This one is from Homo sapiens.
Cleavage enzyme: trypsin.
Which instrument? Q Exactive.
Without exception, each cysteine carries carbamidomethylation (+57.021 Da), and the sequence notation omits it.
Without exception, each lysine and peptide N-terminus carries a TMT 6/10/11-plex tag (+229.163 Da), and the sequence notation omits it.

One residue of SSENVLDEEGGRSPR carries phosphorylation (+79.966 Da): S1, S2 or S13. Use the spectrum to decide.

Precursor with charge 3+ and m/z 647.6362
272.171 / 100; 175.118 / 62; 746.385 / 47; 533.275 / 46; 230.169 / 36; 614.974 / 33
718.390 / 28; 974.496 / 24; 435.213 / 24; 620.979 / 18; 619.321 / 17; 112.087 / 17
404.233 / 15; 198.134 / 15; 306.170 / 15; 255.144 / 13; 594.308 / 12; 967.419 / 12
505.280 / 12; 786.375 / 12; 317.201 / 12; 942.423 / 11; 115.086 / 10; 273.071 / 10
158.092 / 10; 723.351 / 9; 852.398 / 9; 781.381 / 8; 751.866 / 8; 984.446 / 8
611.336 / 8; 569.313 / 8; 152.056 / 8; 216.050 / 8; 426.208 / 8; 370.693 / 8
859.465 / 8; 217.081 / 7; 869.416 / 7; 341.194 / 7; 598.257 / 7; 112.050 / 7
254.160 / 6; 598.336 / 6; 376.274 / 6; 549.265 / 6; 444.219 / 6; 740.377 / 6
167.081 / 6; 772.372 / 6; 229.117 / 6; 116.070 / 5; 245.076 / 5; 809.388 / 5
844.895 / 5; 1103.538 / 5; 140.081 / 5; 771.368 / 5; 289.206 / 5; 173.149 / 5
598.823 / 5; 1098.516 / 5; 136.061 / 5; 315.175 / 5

S13, not S2, is consistent with b3 at 533.275, b5 at 746.385 and b7 at 974.496. Checked against b3 at 533.275, b5 at 746.385 and b7 at 974.496: S13 fits, no fit for S1. SSENVLDEEGGRS(ph)PR, with S13 as the site.

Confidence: 99%
Fragment assignments: 112.087 = immonium R-17, 158.092 = y1-17, 175.118 = y1, 217.081 = int SE, 229.117 = int LD, 230.169 = cleaved tag, 245.076 = int DE, 254.160 = y2-18, 255.144 = y2-17, 272.171 = y2, 289.206 = a1, 306.170 = y6-98(2+), 317.201 = b1, 341.194 = y3-98, 370.693 = y7-98(2+), 404.233 = b2, 435.213 = y8-98(2+), 505.280 = a3, 533.275 = b3, 549.265 = y10-98(2+), 598.257 = y10(2+), 611.336 = y6-98, 614.974 = parent-98(3+), 718.390 = a5, 740.377 = y7-98, 746.385 = b5, 751.866 = b12(2+), 786.375 = b13-98(2+), 859.465 = b6, 869.416 = y8-98, 974.496 = b7, 984.446 = y9-98, 1103.538 = b8